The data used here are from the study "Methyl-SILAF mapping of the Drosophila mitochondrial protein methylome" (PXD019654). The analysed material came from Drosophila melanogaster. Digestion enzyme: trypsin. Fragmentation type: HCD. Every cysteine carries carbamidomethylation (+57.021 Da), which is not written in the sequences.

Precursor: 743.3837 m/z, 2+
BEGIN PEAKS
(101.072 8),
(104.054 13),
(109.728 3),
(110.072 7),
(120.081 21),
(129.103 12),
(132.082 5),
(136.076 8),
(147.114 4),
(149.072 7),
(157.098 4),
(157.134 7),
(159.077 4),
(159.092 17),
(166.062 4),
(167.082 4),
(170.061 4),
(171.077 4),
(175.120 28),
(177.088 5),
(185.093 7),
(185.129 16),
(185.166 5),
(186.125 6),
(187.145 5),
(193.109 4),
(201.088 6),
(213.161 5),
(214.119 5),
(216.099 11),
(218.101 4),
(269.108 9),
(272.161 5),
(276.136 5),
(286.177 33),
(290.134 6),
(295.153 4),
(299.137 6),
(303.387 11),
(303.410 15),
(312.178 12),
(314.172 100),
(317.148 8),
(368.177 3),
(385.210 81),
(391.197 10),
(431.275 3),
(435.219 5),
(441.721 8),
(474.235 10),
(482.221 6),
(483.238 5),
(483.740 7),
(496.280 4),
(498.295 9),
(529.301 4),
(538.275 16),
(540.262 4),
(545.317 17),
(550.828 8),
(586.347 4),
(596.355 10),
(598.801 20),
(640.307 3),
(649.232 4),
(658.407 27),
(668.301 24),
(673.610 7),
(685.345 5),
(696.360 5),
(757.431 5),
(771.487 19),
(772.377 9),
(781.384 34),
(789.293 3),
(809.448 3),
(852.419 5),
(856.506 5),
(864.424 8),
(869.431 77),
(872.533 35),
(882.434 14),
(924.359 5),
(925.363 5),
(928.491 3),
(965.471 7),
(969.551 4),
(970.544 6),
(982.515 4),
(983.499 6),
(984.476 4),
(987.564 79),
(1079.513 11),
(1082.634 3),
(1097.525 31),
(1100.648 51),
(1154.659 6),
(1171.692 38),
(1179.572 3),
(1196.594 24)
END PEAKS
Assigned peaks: y2 +AS = 177.088; b2 +HM = 269.108; b3 +V = 368.177; b4 +N = 482.221; b5 +W = 668.301; b6 +I = 781.384; b6²⁺ = 391.197; b7 +T = 882.434; b7²⁺ = 441.721; b9 +TN = 1097.525; b10 +V = 1196.594; b10²⁺ = 598.801; y2-H2O = 159.077; y3-H2O = 272.161; b7-H2O = 864.424; b8-H2O = 965.471; b8-H2O²⁺ = 483.238; b9-H2O = 1079.513; b9-H2O²⁺ = 540.262; b10-NH3 = 1179.572; a5 = 640.307; int TTN-H2O = 299.137; int TTN = 317.148; immonium M = 104.054; immonium H = 110.072; immonium W = 159.092
Top candidate: HMVNWITTNVLAS, near certain, 99%
Mods: none | Chemical formula: C66H104N18O19S | Precursor mass error: +5.6 ppm | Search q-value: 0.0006 | Observed mass: 1484.753 Da | Cleavage: one end was not made by the enzyme